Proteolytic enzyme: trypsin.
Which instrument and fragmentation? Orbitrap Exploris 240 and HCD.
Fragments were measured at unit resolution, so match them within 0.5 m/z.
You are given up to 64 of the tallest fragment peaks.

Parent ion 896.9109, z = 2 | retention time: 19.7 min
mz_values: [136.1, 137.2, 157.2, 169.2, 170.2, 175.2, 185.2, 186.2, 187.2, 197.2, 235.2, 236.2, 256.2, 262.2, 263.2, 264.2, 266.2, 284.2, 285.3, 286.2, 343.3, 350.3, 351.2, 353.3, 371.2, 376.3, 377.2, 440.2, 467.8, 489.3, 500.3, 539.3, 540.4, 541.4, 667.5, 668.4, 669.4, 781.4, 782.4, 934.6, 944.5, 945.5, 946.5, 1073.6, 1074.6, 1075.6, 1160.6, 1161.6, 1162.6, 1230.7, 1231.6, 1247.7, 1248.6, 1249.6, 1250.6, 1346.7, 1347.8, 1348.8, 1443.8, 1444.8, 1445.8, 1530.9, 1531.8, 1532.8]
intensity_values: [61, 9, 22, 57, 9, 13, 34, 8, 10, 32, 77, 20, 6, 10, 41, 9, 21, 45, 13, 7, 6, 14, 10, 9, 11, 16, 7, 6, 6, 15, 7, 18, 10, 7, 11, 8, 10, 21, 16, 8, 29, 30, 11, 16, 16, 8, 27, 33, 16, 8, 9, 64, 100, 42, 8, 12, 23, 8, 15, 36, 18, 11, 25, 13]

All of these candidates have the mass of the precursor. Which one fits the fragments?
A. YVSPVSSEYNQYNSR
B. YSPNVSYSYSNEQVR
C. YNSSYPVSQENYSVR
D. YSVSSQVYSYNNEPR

Result: A, YVSPVSSEYNQYNSR. b and y ions with a match: 16 for A, 2 for B, 2 for C and 4 for D.

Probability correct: 0.99
Fragment assignments: y1-H2O+ 157.2, y1+ 175.2, a2+ 235.2, y2+ 262.2, b2+ 263.2, b3+ 350.3, y3+ 376.3, y4+ 539.3, y5+ 667.5, y6+ 781.4, y7+ 944.5, y8+ 1073.6, y9+ 1160.6, y10+ 1247.7, y11+ 1346.7, y12+ 1443.8, y13+ 1530.9, b13+ 1531.8, b13+ M+1 1532.8